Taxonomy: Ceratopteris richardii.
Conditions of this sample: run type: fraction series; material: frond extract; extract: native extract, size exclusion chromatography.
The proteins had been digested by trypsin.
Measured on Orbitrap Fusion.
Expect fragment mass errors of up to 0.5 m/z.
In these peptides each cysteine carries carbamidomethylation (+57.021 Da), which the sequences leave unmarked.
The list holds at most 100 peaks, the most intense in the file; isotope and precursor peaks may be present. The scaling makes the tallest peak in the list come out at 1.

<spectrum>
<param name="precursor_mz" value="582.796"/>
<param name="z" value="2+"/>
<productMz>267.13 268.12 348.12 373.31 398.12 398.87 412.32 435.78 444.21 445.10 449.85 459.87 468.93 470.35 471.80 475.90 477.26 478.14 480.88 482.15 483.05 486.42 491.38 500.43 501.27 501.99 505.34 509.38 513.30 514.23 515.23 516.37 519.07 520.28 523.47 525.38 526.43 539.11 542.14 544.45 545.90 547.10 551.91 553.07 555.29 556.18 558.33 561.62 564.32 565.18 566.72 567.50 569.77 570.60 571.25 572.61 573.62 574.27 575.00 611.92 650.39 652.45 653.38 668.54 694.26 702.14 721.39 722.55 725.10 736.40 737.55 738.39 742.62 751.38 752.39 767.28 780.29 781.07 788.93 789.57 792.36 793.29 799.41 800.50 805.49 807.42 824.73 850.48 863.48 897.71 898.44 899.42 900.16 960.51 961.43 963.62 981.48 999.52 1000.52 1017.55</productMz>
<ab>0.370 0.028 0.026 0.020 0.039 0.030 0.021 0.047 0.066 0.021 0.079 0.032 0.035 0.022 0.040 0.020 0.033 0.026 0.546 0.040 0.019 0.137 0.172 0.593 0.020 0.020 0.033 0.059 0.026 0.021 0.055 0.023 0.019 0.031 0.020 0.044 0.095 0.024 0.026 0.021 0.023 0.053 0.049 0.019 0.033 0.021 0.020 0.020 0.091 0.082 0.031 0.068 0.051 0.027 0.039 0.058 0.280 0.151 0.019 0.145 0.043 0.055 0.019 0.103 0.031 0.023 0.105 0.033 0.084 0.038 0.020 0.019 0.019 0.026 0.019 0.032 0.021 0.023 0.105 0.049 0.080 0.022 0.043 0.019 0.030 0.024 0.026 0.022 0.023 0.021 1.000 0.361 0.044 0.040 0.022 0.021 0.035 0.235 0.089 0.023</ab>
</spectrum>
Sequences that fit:
1) FGPAAAHFVTF, 0.99
Modifications: none; Theoretical neutral mass: 1163.5764 Da; Intensity explained: 59%; Bond coverage: 10 of 10; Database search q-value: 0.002; Protein match: Bet v I/Major latex protein domain-containing protein (KP509_01G126000, A0A8T2VKQ7); Protein positions: 56-66; Measured neutral mass: 1163.577 Da; Specificity: one end was not made by the enzyme; Residues the ladder does not order: none
Matched peaks: 267.13: y2, 513.30: y4, 650.39: y5, 721.39: y6, 792.36: y7, 863.48: y8, 960.51: y9, 480.88: y9²⁺, 1017.55: y10, 444.21: b5, 515.23: b6, 799.41: b8, 898.44: b9, 999.52: b10, 981.48: b10-H2O, 491.38: b10-H2O²⁺, 500.43: b10²⁺ or y10-H2O²⁺, 573.62: p-H2O²⁺, 445.10: b5 M+1, 516.37: b6 M+1, 722.55: y6 M+1, 793.29: y7 M+1, 800.50: b8 M+1, 899.42: b9 M+1, 961.43: y9 M+1, 1000.52: b10 M+1